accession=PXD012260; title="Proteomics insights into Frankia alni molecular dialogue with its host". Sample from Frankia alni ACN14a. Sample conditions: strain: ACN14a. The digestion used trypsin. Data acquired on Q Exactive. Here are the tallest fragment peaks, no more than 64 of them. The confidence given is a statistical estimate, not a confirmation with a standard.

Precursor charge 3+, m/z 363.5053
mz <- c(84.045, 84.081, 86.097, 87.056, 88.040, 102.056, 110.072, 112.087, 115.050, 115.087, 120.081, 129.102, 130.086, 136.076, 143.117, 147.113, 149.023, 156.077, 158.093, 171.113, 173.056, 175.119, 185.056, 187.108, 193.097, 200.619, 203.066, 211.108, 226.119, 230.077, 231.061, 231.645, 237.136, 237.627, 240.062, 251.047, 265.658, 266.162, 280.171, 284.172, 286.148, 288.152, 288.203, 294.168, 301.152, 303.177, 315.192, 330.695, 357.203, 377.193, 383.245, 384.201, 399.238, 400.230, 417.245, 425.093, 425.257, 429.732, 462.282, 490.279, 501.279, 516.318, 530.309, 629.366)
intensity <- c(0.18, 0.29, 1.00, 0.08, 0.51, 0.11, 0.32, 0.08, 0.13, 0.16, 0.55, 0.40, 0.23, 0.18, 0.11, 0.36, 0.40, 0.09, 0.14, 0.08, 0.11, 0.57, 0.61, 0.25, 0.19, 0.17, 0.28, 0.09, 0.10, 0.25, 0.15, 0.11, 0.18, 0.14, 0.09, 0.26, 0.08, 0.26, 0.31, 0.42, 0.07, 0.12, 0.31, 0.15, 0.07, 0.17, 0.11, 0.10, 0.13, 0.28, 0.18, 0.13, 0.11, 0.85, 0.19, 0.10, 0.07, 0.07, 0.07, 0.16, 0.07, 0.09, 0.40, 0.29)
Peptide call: DDGGDVFVHK 0.99
Explained intensity: 35%; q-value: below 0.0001; Protein match: CspB (csp, Q0RB22); Species: Frankia alni
Peak identities: 147.113 (y1); 284.172 (y2); 383.245 (y3); 530.309 (y4); 265.658 (y4++); 315.192 (y5++); 429.732 (y8++); 231.061 (b2); 129.102 (y1-H2O); 130.086 (y1-NH3); 266.162 (y2-H2O); 88.040 (a1); 203.066 (a2); 230.077 (DGG internal); 384.201 (FVH internal); 84.081 (imm K-NH3); 110.072 (imm H); 120.081 (imm F)